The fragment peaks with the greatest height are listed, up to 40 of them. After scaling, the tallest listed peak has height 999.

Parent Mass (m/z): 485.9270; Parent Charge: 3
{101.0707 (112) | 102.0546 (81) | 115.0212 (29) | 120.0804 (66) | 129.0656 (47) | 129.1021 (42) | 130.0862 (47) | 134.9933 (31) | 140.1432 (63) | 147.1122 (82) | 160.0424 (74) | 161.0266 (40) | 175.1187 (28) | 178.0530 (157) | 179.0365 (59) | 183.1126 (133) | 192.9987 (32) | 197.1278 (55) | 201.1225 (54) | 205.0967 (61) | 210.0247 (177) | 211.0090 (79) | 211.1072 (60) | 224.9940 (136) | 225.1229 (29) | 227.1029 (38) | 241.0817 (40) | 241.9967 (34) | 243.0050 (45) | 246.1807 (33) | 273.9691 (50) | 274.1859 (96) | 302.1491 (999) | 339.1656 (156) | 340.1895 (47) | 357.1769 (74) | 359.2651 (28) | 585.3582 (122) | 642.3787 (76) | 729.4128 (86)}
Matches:
#1 EVQLQESGPELVK, probability 99%
Modifications: none | Chemical formula: C63H106N16O23 | Mass error: -1.7 ppm | Intensity explained: 28% | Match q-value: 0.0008 | Protein: Anti-V3 immunglobulin heavy chain (A0A978W7D6) | Location: 1-13
Matched peaks: y1 at 147.1122 | y2 at 246.1807 | y3 at 359.2651 | y5 at 585.3582 | y6 at 642.3787 | y7 at 729.4128 | b3 at 357.1769 | y1-H2O at 129.1021 | y1-NH3 at 130.0862 | b2-H2O at 211.1072 | b3-H2O at 339.1656 | a1 at 102.0546 | a2 at 201.1225 | Q immonium at 101.0707

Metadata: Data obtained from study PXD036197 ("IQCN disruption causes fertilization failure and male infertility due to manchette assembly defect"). The sample comes from Mus musculus. The study examines how loss of the IQ-motif protein IQCN causes sperm head defects and fertilization failure. Calmodulin was immunoprecipitated from testes of wild-type and Iqcn knockout mice (two per group) and co-precipitated proteins were quantified label-free by LC-MS to find calmodulin-binding proteins altered by IQCN loss. Conditions of this sample: strain: C57BL/6J; material: testis; time: 8 weeks of age; extract: calmodulin immunoprecipitation eluate. The digest was prepared with trypsin. Spectra from Q Exactive HF. Note that fragments of known charge are reported as if singly charged.